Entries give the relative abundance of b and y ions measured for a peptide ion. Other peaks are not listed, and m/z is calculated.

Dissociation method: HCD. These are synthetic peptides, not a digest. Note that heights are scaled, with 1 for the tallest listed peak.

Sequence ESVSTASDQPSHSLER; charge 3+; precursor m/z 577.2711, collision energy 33
175.119(0.14) = y1
217.082(0.35) = b2
304.162(0.05) = y2
316.150(0.03) = b3
321.172(0.04) = y5^2
364.688(0.02) = y6^2
403.182(0.02) = b4
413.214(0.27) = y7^2
417.246(0.05) = y3
477.244(0.09) = y8^2
504.278(0.20) = y4
534.757(0.15) = y9^2
578.273(0.65) = y10^2
613.792(0.76) = y11^2
641.337(0.13) = y5
664.315(0.45) = y12^2
707.831(0.79) = y13^2
728.369(0.13) = y6
757.366(0.17) = y14^2
800.882(0.05) = y15^2
825.421(1.00) = y7
953.480(0.12) = y8
1068.507(0.08) = y9
1155.539(0.10) = y10
1226.576(0.03) = y11

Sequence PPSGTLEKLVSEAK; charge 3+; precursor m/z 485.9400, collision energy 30
147.113(0.22) = y1
195.113(0.04) = b2
218.150(0.48) = y2
282.145(0.03) = b3
323.692(0.03) = y6^2
339.166(0.02) = b4
347.193(0.04) = y3
387.740(0.09) = y7^2
434.225(0.27) = y4
440.214(0.12) = b5
462.263(0.12) = b9^2
508.803(0.01) = y9^2
511.798(0.05) = b10^2
533.293(0.46) = y5
553.298(0.18) = b6
559.327(0.01) = y10^2
587.838(0.11) = y11^2
619.835(0.07) = b12^2
631.354(0.23) = y12^2
646.377(0.50) = y6
655.354(0.04) = b13^2
679.880(1.00) = y13^2
682.341(0.37) = b7
774.472(0.12) = y7
810.436(0.18) = b8
903.515(0.07) = y8
923.520(0.01) = b9
1016.599(0.03) = y9
1174.668(0.02) = y11
1261.700(0.03) = y12

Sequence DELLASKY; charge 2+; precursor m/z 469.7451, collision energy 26
182.081(0.09) = y1
245.077(1.00) = b2
291.168(0.01) = y5^2
310.176(0.12) = y2
347.710(0.07) = y6^2
358.161(0.48) = b3
397.208(0.19) = y3
412.232(0.01) = y7^2
468.245(0.68) = y4
471.245(0.09) = b4
542.282(0.04) = b5
581.329(0.71) = y5
629.314(0.02) = b6
694.413(0.50) = y6
757.409(0.01) = b7
823.456(0.01) = y7

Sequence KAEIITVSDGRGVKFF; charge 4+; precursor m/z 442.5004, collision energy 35
166.086(0.20) = y1
200.139(0.05) = b2
313.155(0.10) = y2
328.703(0.01) = b6^2
329.182(0.09) = b3
405.735(0.07) = y7^2
441.250(0.01) = y3
442.266(1.00) = b4
442.579(0.01) = y12^3
442.917(0.01) = b13^3
463.248(0.02) = y8^2
506.764(0.13) = y9^2
507.777(0.03) = b10^2
555.350(0.05) = b5
556.298(0.04) = y10^2
606.822(0.04) = y11^2
656.398(0.02) = b6
801.454(0.01) = b15^2
810.462(0.02) = y7
925.489(0.01) = y8
1012.521(0.04) = y9
1014.547(0.01) = b10

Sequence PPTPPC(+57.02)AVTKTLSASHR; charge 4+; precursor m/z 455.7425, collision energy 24
175.119(0.08) = y1
195.113(0.02) = b2
200.109(0.06) = y3^2
235.627(0.06) = y4^2
279.143(0.11) = y5^2
296.160(0.06) = b3
312.178(0.03) = y2
334.189(0.04) = y9^3
386.209(0.04) = y7^2
393.213(0.10) = b4
399.210(0.27) = y3
444.235(0.06) = y12^3
450.257(0.42) = y8^2
470.247(0.17) = y4
476.586(0.04) = y13^3
490.266(0.08) = b5
500.780(0.53) = y9^2
508.937(0.28) = y14^3
542.619(0.04) = y15^3
550.315(0.61) = y10^2
557.279(0.27) = y5
574.970(0.20) = y16^3
575.800(0.16) = b11^2
585.833(1.00) = y11^2
632.342(0.08) = b12^2
650.297(0.16) = b6
665.848(0.19) = y12^2
670.363(0.08) = y6
711.376(0.03) = b14^2
714.375(0.10) = y13^2
721.334(0.19) = b7
762.901(0.14) = y14^2
771.411(0.14) = y7
820.402(0.06) = b8
899.506(0.03) = y8
921.450(0.04) = b9

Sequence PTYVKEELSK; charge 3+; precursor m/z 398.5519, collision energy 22
147.113(0.10) = y1
199.108(0.15) = b2
234.145(0.10) = y2
303.161(0.02) = y5^2
347.229(0.06) = y3
359.692(0.06) = b6^2
362.171(0.09) = b3
367.208(0.05) = y6^2
416.742(0.06) = y7^2
424.213(0.05) = b7^2
461.239(0.09) = b4
476.271(0.08) = y4
480.755(0.04) = b8^2
498.274(0.59) = y8^2
524.271(0.07) = b9^2
548.798(1.00) = y9^2
589.334(0.02) = b5
605.314(0.13) = y5
733.409(0.10) = y6
832.477(0.06) = y7

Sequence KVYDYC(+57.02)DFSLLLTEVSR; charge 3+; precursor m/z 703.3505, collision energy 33
175.119(0.10) = y1
228.171(0.02) = b2
262.151(0.08) = y2
296.158(0.01) = y5^2
352.701(0.01) = y6^2
361.219(0.18) = y3
391.234(0.04) = b3
472.695(0.02) = b7^2
490.262(0.26) = y4
506.261(0.08) = b4
546.229(0.01) = b8^2
589.745(0.06) = b9^2
591.310(0.91) = y5
669.324(0.07) = b5
704.394(1.00) = y6
817.478(0.45) = y7
829.355(0.04) = b6
930.562(0.11) = y8
944.382(0.18) = b7
1017.594(0.09) = y9
1091.450(0.06) = b8
1164.662(0.01) = y10
1178.482(0.16) = b9
1291.566(0.20) = b10
1404.650(0.07) = b11

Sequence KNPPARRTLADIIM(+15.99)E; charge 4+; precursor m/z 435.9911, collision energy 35
148.060(0.18) = y1
243.145(0.01) = b2
295.096(0.06) = y2
407.567(0.45) = b11^3
445.261(0.14) = b12^3
482.956(0.01) = b13^3
538.287(0.02) = y14^3
610.847(1.00) = b11^2
667.389(0.33) = b12^2
723.931(0.06) = b13^2

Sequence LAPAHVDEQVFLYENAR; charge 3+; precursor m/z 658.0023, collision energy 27
175.119(0.02) = y1
185.128(0.15) = b2
246.156(0.01) = y2
326.656(0.05) = y5^2
360.199(0.10) = y3
383.198(0.04) = y6^2
456.732(0.06) = y7^2
481.241(0.22) = b9^2
489.242(0.28) = y4
506.267(0.01) = y8^2
530.775(0.18) = b10^2
589.346(0.03) = b6
604.309(0.07) = b11^2
652.305(1.00) = y5
660.851(0.01) = b12^2
704.373(0.02) = b7
765.389(0.59) = y6
810.394(0.04) = y13^2
833.415(0.05) = b8
845.913(0.01) = y14^2
894.439(0.24) = y15^2
912.457(0.64) = y7
929.958(0.02) = y16^2
961.474(0.38) = b9
1011.526(0.09) = y8
1060.542(0.29) = b10
1139.584(0.01) = y9
1207.611(0.10) = b11
1268.627(0.01) = y10
1320.695(0.02) = b12
1383.654(0.02) = y11
1482.722(0.01) = y12
1483.758(0.01) = b13

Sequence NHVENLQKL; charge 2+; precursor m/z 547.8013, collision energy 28
132.102(0.05) = y1
252.109(0.82) = b2
260.197(0.77) = y2
351.178(0.39) = b3
354.177(0.09) = b6^2
388.255(0.08) = y3
480.220(0.13) = b4
482.254(0.07) = b8^2
490.780(0.35) = y8^2
594.263(0.27) = b5
615.382(0.08) = y5
707.347(0.65) = b6
744.425(0.46) = y6
835.406(1.00) = b7
843.493(0.62) = y7

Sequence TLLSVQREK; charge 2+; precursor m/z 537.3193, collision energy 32
147.113(0.06) = y1
215.139(0.96) = b2
276.155(0.02) = y2
280.661(0.01) = y4^2
328.223(0.10) = b3
330.195(0.04) = y5^2
373.711(0.12) = y6^2
415.255(0.04) = b4
430.253(0.73) = y7^2
432.257(0.06) = y3
464.267(0.01) = b8^2
486.795(0.16) = y8^2
514.324(0.01) = b5
560.315(0.22) = y4
659.383(0.23) = y5
746.416(1.00) = y6
798.483(0.02) = b7
859.500(0.99) = y7
927.526(0.03) = b8
972.584(0.02) = y8

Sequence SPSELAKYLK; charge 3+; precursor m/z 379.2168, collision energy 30
147.113(0.50) = y1
185.092(0.33) = b2
260.197(0.20) = y2
368.242(0.22) = y6^2
423.260(0.22) = y3
432.763(0.12) = y7^2
476.279(1.00) = y8^2
524.805(0.73) = y9^2
551.355(0.16) = y4
622.392(0.30) = y5
735.476(0.31) = y6
864.519(0.09) = y7
951.551(0.13) = y8

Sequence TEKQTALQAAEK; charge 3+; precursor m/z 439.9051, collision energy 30
147.113(0.49) = y1
231.098(0.18) = b2
273.648(0.05) = y5^2
276.155(0.20) = y2
294.653(0.10) = b5^2
330.172(0.19) = b6^2
347.193(0.35) = y3
359.193(0.03) = b3
386.714(0.04) = b7^2
418.230(1.00) = y4
480.261(0.03) = y9^2
487.251(0.13) = b4
544.309(0.24) = y10^2
546.288(0.75) = y5
588.299(0.19) = b5
730.409(0.12) = y7
772.420(0.11) = b7
831.457(0.04) = y8
959.516(0.04) = y9